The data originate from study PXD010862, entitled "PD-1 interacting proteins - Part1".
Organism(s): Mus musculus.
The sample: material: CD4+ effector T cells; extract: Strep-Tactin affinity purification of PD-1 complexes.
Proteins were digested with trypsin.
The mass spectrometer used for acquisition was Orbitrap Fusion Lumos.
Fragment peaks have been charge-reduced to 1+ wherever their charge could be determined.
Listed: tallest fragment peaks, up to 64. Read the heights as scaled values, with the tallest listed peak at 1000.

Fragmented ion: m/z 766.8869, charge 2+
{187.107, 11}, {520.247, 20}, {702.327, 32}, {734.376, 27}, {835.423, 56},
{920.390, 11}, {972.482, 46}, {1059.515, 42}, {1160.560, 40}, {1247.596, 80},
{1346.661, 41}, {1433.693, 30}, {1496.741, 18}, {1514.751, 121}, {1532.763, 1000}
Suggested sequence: VSVSTSHTTISGGGSR
Posterior probability: 0.99
PTMs: none; Calculated monoisotopic mass: 1531.7590 Da; Precursor mass error: +0.1 ppm; Matched intensity: 88%; Bonds covered: 9 of 15; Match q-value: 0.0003; Neutral mass: 1531.759 Da; Specificity: one end was not made by the enzyme; Residues whose order the peaks leave open: T9-I10, S11-R16
Fragment ions: b2 = 187.107, y6 = 520.247, y8 = 734.376, y9 = 835.423, y10 = 972.482, y11 = 1059.515, y12 = 1160.560, y13 = 1247.596, y14 = 1346.661, y15 = 1433.693, parent = 1532.763